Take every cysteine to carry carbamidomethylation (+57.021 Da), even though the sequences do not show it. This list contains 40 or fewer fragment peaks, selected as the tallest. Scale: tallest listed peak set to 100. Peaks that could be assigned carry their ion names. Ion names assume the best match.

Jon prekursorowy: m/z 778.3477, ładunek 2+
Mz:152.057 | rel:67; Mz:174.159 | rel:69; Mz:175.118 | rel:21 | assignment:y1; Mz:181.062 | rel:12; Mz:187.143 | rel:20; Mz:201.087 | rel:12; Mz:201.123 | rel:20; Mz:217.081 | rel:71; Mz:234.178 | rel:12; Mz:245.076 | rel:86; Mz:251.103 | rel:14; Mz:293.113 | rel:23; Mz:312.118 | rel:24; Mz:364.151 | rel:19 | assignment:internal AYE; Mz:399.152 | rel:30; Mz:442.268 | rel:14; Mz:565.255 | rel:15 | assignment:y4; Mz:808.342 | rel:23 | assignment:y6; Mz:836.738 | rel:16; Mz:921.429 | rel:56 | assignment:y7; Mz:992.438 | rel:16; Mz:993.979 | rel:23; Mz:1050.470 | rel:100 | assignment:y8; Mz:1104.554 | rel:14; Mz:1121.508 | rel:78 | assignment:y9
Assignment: AAYEAEIQDMMQR
Confidence in the match: almost certain
Formula: C64H102N18O23S2
Calculated mass: 1554.6807 Da
Error: +0.1 ppm
Bonds covered: 6 of 12
Protein: Structural maintenance of chromosomes protein 1 (him-1, O01789)
Position in protein: 360-372
Observed mass: 1554.681 Da
Order taken from the database: A1-E4, Q8-D9, M10-Q12

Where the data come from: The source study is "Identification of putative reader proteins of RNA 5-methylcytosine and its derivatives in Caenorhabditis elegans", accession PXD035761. This sample is of Caenorhabditis elegans origin. The sample: material: whole worm lysate, RNA bait pulldown; time: gravid adult; medium: NGM plates with E. coli HB101. Proteins were cut into peptides with trypsin. Instrument for these spectra: Q Exactive. Processing: isotope clusters collapsed and converted to charge 1; other peaks left as measured.